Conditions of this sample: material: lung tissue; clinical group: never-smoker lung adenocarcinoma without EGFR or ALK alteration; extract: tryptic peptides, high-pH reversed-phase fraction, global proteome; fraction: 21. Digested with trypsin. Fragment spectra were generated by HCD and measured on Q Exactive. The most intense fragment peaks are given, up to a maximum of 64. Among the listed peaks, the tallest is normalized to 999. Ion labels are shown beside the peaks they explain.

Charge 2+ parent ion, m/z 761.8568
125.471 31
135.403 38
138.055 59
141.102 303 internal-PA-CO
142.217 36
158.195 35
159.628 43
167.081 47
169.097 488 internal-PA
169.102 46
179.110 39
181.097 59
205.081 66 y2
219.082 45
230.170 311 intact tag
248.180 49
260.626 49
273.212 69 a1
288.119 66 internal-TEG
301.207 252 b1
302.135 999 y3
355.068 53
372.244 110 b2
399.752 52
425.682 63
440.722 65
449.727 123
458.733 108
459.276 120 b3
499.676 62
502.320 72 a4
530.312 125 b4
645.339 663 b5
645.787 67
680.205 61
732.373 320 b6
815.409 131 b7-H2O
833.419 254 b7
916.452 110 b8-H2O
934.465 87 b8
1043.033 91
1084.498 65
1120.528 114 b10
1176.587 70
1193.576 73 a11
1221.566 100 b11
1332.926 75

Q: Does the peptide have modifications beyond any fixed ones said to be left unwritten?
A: Yes. Modification entry: a TMT 6/10/11-plex tag on the N-terminus.

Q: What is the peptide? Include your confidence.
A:
  (+229.16)-AASADSTTEGTPAD (confidence 0.99)

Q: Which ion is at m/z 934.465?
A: Peak at m/z 934.465, assigned b8: the first 8 residues (AASADSTT), charge 1+.

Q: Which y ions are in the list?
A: y2 and y3.

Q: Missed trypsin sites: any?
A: No missed sites.